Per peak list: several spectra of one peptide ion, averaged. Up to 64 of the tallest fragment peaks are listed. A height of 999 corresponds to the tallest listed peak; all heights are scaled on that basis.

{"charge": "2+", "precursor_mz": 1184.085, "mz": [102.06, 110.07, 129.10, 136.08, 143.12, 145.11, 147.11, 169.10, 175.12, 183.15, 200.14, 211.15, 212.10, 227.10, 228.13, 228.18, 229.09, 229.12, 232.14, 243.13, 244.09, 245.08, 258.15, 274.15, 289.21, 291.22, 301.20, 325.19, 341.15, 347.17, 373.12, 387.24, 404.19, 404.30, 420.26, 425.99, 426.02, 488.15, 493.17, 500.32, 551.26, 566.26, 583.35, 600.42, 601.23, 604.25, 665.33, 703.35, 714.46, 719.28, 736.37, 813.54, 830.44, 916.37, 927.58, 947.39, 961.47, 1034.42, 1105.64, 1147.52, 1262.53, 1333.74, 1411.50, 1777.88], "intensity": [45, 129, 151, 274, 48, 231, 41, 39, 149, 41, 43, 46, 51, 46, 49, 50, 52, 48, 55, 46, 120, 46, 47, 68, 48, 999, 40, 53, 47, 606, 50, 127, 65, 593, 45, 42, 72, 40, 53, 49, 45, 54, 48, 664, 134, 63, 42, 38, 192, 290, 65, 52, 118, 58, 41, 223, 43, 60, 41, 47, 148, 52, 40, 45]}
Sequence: (itraq4)-SDPC(cam)DLDSIDYEVNPVLK(itraq4) - near certain
PTMs: an iTRAQ 4-plex tag on the N-terminus, carbamidomethylation on C4 and an iTRAQ 4-plex tag on K18
Annotated peaks: y1 = 291.22 | y2 = 404.30 | y4 = 600.42 | y5 = 714.46 | y6 = 813.54 | y8 = 1105.64 | y10 = 1333.74 | b1 = 232.14 | b2 = 347.17 | b4 = 604.25 | b5 = 719.28 | b7 = 947.39 | b8 = 1034.42 | b9 = 1147.52 | b10 = 1262.53 | int(NP) = 212.10 | int(DL) = 229.12 | int(DPC(cam)) = 373.12 | int(DPC(cam)D) = 488.15 | int(PC(cam)DLD) = 601.23 | E immonium = 102.06 | Y immonium = 136.08 | cleaved tag = 145.11

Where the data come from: This sample is of Plasmodium falciparum origin. The spectra were recorded with HCD fragmentation.